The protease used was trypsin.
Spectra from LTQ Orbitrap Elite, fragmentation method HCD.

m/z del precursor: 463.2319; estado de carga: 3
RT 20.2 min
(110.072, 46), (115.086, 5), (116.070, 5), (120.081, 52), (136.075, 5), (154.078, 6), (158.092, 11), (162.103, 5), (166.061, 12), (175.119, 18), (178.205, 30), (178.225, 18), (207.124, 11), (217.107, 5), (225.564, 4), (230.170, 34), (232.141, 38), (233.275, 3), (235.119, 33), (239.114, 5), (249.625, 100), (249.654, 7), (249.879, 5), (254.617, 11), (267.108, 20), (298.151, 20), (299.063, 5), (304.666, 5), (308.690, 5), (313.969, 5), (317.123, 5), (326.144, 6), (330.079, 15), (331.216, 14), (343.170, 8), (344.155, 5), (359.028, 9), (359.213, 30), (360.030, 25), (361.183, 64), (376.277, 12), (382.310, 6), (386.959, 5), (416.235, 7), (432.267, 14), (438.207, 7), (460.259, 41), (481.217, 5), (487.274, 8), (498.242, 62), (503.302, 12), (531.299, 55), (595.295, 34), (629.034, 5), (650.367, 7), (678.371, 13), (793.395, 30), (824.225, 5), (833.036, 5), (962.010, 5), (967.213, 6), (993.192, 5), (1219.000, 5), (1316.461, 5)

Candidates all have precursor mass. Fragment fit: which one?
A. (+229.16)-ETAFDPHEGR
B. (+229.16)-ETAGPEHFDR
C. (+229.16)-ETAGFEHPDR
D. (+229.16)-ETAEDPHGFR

(+229.16)-ETAFDPHEGR, labeled A.

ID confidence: 99%
Matched peaks:
y4(2+): 249.625
y3: 361.183
y4: 498.242
b3: 531.299
imm. F: 120.081
imm. H: 110.072
b2: 460.259
y2: 232.141
whole tag: 230.170
y5: 595.295
internal PH: 235.119
b1: 359.213
b5: 793.395
y5(2+): 298.151
internal HE: 267.108
y1: 175.119
a1: 331.216
a2: 432.267
b4: 678.371
a3: 503.302
y1-NH3: 158.092
internal PH-CO: 207.124
y3-H2O: 343.170
a4: 650.367
y4-NH3: 481.217
internal HE-CO: 239.114
y3-NH3: 344.155